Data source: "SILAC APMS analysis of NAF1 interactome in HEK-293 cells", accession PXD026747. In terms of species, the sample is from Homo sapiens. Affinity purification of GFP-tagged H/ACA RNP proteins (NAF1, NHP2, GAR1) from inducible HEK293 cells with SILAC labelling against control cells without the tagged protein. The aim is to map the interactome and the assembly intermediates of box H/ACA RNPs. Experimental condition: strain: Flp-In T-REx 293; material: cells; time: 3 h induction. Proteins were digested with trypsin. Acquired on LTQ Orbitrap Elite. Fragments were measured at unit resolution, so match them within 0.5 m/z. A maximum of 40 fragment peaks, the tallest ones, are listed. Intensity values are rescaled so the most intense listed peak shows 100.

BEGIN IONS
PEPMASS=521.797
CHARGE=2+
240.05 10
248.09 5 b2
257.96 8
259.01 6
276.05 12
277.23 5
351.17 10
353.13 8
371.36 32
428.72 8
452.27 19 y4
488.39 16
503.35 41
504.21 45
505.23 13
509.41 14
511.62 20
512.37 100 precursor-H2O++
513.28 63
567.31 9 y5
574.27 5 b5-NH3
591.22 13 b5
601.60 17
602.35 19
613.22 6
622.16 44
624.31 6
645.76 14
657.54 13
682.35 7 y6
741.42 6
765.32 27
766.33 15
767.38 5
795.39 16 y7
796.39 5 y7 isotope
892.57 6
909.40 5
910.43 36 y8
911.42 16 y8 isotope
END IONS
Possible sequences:
1) K[Label:2H(4)]DLDDISTK[Label:2H(4)]	0.99
Modifications: a SILAC label on K1 and a SILAC label on K9
Calculated mass: 1041.5794 Da
Matched intensity: 32%
Bond coverage: 5 of 8
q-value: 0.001
Protein match: Acidic fibroblast growth factor intracellular-binding protein (FIBP, O43427)
Position in protein: 118-126
Species: Homo sapiens